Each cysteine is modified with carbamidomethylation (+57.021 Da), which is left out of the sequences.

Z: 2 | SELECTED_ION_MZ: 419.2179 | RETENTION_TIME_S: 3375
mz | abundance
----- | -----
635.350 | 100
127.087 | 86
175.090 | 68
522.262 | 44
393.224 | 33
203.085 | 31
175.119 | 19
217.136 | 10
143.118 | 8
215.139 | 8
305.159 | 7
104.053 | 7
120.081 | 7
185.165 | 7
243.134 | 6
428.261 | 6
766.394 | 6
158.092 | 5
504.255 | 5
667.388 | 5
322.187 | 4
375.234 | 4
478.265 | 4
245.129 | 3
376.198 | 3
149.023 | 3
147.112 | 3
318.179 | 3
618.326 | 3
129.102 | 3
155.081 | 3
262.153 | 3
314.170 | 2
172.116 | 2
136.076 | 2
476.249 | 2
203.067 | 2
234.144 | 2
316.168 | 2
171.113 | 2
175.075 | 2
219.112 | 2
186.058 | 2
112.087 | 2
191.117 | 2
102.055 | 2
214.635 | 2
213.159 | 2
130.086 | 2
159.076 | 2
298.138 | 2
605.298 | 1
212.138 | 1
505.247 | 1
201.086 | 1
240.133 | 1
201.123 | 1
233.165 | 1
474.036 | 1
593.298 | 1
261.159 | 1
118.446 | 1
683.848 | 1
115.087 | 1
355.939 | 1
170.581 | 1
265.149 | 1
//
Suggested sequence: AMLEAFR
Probability correct: 0.99
Runners-up: -
Modified residues: none | Chemical formula: C37H60N10O10S | Monoisotopic mass: 836.4215 Da | Precursor mass error: -0.3 ppm | Explained intensity: 69% | Bond coverage: 6 of 6 | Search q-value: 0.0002 | Protein: Ferredoxin--nitrite reductase, chloroplastic (Mp_3g24720, A0AAF6B4F9) | Residues: 353-359 | Taxon: Marchantia polymorpha
Matched peaks: imm. E 102.055; imm. M 104.053; imm. R-NH3 112.087; imm. F 120.081; y1-NH3 158.092; a2 175.090; y1 175.119; internal-AF-CO 191.117; internal-EA 201.086; b2 203.085; internal-LE-CO 215.139; internal-ML-CO 217.136; internal-AF 219.112; internal-LE 243.134; internal-ML 245.129; y2-NH3 305.159; internal-LEA 314.170; b3 316.168; y5++ 318.179; y2 322.187; y3-NH3 376.198; y3 393.224; y4-H2O 504.255; y4 522.262; y5-NH3 618.326; y5 635.350; y6 766.394

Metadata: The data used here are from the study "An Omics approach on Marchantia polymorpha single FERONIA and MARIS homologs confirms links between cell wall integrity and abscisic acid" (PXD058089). Origin (species): Marchantia polymorpha. Sample details: run type: fraction series; material: thallus with rhizoids; pooled conditions: Tak-1, Tak-2, Mpfer-1, Mpmri-1; extract: strong cation exchange fractionation; fraction: SCX fraction 7. Proteins were proteolysed with trypsin. Precursors were fragmented using HCD; instrument: Q Exactive Plus.